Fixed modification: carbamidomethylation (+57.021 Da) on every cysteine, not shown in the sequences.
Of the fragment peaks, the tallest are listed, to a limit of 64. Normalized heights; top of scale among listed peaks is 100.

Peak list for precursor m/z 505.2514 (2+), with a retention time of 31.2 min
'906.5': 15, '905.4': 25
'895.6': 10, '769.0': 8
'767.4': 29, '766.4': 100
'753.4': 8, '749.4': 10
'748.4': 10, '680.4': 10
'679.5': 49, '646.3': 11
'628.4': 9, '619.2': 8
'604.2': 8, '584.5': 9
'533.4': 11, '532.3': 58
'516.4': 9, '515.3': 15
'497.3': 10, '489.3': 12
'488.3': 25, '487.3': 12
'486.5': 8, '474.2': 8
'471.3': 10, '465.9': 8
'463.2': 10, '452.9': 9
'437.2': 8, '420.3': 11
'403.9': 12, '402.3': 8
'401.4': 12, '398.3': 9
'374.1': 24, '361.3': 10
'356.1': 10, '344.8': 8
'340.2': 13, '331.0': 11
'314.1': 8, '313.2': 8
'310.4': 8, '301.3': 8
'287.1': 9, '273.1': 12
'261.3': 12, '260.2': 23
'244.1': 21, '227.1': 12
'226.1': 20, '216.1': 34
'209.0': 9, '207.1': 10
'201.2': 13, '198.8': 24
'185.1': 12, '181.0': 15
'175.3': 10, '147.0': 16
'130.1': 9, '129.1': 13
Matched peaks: 147.0 (y1 +K), 260.2 (y2 +I), 361.3 (y3 +T), 532.3 (y5 +GN), 679.5 (y6 +F), 340.2 (y6^2), 766.4 (y7 +S), 244.1 (b2 +NE), 129.1 (y1-H2O), 515.3 (y5-NH3), 748.4 (y7-H2O), 749.4 (y7-NH3), 226.1 (b2-H2O), 314.1 (b3-NH3), 216.1 (a2), 533.4 (y5 13C), 680.4 (y6 13C), 767.4 (y7 13C)
Shortlist:
  NESFGNTIK	99%
Mods: none
Theoretical neutral mass: 1008.4876 Da
Matched intensity: 47%
Cleavages seen: 6 of 8
Order taken from the database: N1-E2, G5-N6

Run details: Organism of origin: Arabidopsis thaliana. The study asks how CLE45 peptide signalling through the receptor kinase BAM3 regulates its downstream effector MAKR5 in Arabidopsis vascular development. MAKR5-GFP was immunoprecipitated from wild-type or bam3-2 backgrounds after mock or CLE45 treatment in three experiments (roots, seedlings, VISUAL-assay cotyledons). Interactors and MAKR5 phosphorylation were analysed by LC-MS/MS. Sample conditions: treatment: CLE45 peptide; material: roots; dose: 20 nM; time: 3 h treatment; extract: anti-GFP immunoprecipitate, gel lane 15-250 kDa. Proteins were proteolysed with trypsin. Mass spectrometer: Orbitrap Fusion. Fragment tolerance: 0.5 m/z.